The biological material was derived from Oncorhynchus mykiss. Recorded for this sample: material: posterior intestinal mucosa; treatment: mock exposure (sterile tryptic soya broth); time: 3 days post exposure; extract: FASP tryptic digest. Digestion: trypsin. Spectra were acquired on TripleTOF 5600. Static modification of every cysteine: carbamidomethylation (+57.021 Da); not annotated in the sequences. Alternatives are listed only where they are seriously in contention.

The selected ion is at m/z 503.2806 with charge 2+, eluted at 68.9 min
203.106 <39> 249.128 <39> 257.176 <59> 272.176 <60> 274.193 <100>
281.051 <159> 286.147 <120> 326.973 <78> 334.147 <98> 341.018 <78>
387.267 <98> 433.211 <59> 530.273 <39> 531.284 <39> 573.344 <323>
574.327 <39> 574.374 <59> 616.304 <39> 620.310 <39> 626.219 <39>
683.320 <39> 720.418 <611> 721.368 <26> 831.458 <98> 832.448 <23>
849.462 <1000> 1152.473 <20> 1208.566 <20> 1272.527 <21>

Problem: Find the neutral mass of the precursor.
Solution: Using (m/z − 1.00728) × 2, the mass is 1004.547 Da.

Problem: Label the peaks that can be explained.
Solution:
  274.193 y2
  573.344 y5
  720.418 y6
  849.462 y7
  831.458 b7
  832.448 y7-NH3
  334.147 int FEG

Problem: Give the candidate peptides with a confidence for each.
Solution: REFEGLVR 99%